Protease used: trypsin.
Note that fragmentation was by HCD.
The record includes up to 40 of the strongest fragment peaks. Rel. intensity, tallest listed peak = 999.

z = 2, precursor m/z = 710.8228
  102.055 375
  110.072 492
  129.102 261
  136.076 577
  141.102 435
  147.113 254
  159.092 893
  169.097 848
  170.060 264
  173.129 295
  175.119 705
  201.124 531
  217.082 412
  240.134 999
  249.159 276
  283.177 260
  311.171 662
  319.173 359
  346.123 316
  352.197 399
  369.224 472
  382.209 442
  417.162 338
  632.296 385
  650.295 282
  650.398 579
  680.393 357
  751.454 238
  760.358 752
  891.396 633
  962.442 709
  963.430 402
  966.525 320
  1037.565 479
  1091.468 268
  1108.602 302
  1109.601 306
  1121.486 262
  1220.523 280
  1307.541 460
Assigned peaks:
imm(E): 102.055
a2: 173.129
y1: 175.119
b2: 201.124
int SEE: 346.123
int SEEA: 417.162
y5: 632.296
y6: 760.358
y7: 891.396
y8: 962.442
y9: 1091.468
y10: 1220.523
y11: 1307.541
Sequence: ISEEAMQEQAER
Certainty: 99%
Mods: none | Calculated mass: 1419.6300 Da | Precursor error: +0.7 ppm | Intensity explained: 34% | Cleavages seen: 8 of 11 | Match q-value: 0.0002